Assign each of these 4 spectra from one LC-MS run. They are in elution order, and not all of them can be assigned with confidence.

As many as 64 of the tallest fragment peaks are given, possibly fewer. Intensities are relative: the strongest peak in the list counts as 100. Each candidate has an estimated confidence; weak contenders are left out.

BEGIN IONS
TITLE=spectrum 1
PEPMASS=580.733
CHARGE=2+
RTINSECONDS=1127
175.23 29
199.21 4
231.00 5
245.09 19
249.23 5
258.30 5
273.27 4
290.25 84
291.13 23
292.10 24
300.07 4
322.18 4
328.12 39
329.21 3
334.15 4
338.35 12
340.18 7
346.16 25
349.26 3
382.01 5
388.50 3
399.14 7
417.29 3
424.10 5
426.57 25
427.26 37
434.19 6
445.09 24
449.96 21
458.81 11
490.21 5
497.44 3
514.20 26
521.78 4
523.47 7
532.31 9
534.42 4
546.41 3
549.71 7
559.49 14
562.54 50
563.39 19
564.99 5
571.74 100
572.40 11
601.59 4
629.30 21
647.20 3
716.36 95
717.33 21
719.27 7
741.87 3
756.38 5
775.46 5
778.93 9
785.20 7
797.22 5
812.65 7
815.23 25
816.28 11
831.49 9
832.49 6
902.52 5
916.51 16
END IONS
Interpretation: DETVSDC[+71.0371]SPH, 0.90
Taxon: Homo sapiens
Fragment assignments: 571.74 -> prec-H2O++, 716.36 -> y6, 328.12 -> b3-H2O, 427.26 -> b4-H2O, 514.20 -> y4, 815.23 -> y7, 346.16 -> b3, 445.09 -> b4, 717.33 -> y6 isotope, 629.30 -> y5, 449.96 -> y8-H2O++, 245.09 -> b2, 916.51 -> y8, 458.81 -> y8++, 816.28 -> y7 isotope, 532.31 -> b5, 340.18 -> y3, 322.18 -> y3-H2O, 647.20 -> b6, 417.29 -> a4

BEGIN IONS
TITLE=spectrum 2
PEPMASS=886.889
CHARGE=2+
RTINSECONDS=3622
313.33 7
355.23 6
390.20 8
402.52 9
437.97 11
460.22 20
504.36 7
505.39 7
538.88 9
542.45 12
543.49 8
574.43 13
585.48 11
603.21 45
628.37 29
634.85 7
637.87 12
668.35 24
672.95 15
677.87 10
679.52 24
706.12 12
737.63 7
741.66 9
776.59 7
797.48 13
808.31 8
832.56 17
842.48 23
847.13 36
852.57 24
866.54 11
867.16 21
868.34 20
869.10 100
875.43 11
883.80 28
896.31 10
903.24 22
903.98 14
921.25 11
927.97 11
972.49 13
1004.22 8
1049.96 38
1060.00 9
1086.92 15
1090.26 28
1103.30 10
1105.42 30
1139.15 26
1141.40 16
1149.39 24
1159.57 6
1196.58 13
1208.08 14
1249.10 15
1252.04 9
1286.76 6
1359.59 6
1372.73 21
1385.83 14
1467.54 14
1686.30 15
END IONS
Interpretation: no confident match

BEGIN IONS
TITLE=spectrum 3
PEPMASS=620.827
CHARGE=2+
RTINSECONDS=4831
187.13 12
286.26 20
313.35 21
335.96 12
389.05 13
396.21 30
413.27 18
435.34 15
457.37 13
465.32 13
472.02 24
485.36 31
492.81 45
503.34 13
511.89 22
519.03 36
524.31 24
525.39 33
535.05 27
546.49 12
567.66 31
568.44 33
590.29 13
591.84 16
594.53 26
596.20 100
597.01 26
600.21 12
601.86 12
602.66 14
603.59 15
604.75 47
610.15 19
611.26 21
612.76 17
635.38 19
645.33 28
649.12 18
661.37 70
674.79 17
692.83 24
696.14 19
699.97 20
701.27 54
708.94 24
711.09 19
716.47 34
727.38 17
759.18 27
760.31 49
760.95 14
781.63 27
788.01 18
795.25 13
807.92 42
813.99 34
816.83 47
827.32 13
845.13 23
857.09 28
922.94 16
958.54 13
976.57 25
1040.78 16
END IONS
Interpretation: none found

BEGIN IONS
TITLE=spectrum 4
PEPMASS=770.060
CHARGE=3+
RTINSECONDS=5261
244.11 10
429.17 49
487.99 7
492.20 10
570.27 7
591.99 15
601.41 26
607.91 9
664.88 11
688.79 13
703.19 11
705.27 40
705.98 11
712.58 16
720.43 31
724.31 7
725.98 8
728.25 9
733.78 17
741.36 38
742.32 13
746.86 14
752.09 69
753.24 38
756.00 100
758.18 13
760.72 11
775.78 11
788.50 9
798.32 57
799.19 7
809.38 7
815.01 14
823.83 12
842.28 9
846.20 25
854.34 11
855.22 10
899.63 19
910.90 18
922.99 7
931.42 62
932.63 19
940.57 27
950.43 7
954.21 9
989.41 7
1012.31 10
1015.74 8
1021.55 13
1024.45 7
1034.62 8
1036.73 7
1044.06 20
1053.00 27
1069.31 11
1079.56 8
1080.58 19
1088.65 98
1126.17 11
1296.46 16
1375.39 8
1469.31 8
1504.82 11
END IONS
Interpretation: MENILSGNPLLNLTGPSQPQAN, 0.90
Chemical formula: C98H162N28O34S
Cleavages seen: 11 of 21
Taxon: Homo sapiens
Termini: one end was not made by the enzyme
Fragment assignments: 756.00 -> b14++, 1088.65 -> b21++, 931.42 -> b18-H2O++, 798.32 -> y8, 429.17 -> y4, 705.27 -> b13++, 741.36 -> y7, 940.57 -> b18++, 1053.00 -> b20++, 601.41 -> b5, 1044.06 -> b20-H2O++, 899.63 -> y9, 1296.46 -> b12, 591.99 -> b11++, 746.86 -> b14-H2O++, 742.32 -> y7 isotope, 823.83 -> b16-H2O++, 1012.31 -> y10, 728.25 -> b7-NH3, 842.28 -> b8-NH3, 1079.56 -> b21-H2O++, 1015.74 -> y20-H2O++, 724.31 -> y7-NH3, 487.99 -> b4, 799.19 -> y8 isotope, 989.41 -> b19++

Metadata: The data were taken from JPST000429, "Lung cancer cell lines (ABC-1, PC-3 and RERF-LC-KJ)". Material from Homo sapiens was analysed. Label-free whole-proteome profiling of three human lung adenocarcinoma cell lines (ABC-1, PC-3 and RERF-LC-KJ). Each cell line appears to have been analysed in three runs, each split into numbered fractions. The sample: strain: ABC-1; material: cells; health: lung adenocarcinoma. Cleaved with trypsin. Spectra from LTQ Orbitrap, fragmentation method CID. Fragment masses are of low resolution, good to about 0.5 m/z.